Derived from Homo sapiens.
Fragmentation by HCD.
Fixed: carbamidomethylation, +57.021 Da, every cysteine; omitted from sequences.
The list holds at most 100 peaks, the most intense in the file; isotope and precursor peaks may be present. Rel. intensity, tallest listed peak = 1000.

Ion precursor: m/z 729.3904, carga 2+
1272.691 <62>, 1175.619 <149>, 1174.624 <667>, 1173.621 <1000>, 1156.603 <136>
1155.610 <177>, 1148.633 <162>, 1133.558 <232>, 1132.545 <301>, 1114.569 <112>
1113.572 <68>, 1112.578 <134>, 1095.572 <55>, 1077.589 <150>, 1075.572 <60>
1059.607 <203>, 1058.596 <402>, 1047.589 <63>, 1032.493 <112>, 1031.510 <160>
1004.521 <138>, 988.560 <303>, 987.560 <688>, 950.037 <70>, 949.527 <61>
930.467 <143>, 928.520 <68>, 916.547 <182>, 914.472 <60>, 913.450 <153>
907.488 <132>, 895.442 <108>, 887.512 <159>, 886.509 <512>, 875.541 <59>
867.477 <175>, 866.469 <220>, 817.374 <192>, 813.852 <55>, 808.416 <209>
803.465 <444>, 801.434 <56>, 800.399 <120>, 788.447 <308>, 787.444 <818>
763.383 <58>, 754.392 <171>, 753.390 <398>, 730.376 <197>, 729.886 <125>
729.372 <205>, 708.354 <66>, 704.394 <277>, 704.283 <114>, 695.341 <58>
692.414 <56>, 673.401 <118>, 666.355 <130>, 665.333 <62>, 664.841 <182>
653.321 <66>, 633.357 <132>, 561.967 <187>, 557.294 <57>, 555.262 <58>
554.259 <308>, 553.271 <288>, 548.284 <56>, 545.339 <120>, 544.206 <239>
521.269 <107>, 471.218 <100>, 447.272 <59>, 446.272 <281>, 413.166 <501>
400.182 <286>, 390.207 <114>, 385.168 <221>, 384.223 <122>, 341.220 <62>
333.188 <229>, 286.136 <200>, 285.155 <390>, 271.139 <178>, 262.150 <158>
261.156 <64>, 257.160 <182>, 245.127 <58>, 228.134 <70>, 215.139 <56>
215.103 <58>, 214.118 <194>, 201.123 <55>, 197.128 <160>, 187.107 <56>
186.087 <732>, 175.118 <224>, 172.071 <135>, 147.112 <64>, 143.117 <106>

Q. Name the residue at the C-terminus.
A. Residue: arginine (R).

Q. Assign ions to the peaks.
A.
ion	m/z
y11	1173.621
y7	787.444
b2	186.087
y9	987.560
y11 iso1	1174.624
y8	886.509
y10	1058.596
b3	285.155
b6-18	554.259
y7 iso1	788.447
y9 iso1	988.560
b4	400.182
y4	446.272
y3	333.188
y1	175.118
y10 iso1	1059.607
int VN	214.118
a3	257.160
y11-18	1155.610
y8 iso1	887.512
y2	262.150
y11 iso2	1175.619
y5	545.339
y6	673.401
b5	471.218
int QV	228.134
b7-18	653.321
y12	1272.691
int QVL	341.220
y4 iso1	447.272
b6-18 iso1	555.262
y2-17	245.127
int VD	215.103
int VD-28	187.107
int TV	201.123

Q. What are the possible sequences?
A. (carb)-AAVDATVNQVLASR
Probability: 99%

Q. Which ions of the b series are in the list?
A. b2, b3, b4 and b5.